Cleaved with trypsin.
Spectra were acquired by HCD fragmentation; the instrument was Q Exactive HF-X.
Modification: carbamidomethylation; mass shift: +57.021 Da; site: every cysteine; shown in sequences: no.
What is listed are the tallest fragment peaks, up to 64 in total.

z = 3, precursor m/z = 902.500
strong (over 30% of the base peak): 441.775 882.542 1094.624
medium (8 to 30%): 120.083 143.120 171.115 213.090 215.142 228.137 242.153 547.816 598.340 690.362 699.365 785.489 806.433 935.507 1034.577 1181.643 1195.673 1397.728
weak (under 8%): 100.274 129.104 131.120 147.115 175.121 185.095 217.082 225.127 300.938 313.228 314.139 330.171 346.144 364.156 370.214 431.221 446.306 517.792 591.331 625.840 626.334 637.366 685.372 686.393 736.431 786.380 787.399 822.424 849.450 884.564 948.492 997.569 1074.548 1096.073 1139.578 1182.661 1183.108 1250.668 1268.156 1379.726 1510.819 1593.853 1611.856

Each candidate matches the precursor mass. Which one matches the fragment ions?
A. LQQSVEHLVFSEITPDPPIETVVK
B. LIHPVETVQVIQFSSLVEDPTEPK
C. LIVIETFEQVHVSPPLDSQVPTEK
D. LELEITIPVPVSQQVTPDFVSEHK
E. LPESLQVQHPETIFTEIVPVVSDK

A, which is LQQSVEHLVFSEITPDPPIETVVK.

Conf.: 99%
Assigned peaks:
| m/z | ion |
|---|---|
| 120.083 | imm. F |
| 129.104 | y1-18 |
| 147.115 | y1 |
| 185.095 | int. PD-28 |
| 213.090 | int. PD |
| 215.142 | y4-17^2 |
| 225.127 | b2-17 |
| 242.153 | b2 |
| 314.139 | int. TPD |
| 330.171 | int. SEI |
| 346.144 | int. FSE-18 |
| 364.156 | int. FSE |
| 370.214 | b3 |
| 431.221 | int. SEIT |
| 441.775 | y8^2 |
| 446.306 | y4 |
| 517.792 | b9^2 |
| 547.816 | y10^2 |
| 591.331 | b10^2 |
| 598.340 | y11^2 |
| 625.840 | b11-18^2 |
| 626.334 | b11-17^2 |
| 637.366 | int. PPIETV |
| 690.362 | b12-18^2 |
| 699.365 | b12^2 |
| 785.489 | y7 |
| 806.433 | b14^2 |
| 822.424 | b7 |
| 882.542 | y8 |
| 935.507 | b8 |
| 997.569 | y9 |
| 1034.577 | b9 |
| 1094.624 | y10 |
| 1181.643 | b10 |
| 1195.673 | y11 |
| 1250.668 | b11-18 |
| 1379.726 | b12-18 |
| 1397.728 | b12 |
| 1510.819 | b13 |
| 1593.853 | b14-18 |
| 1611.856 | b14 |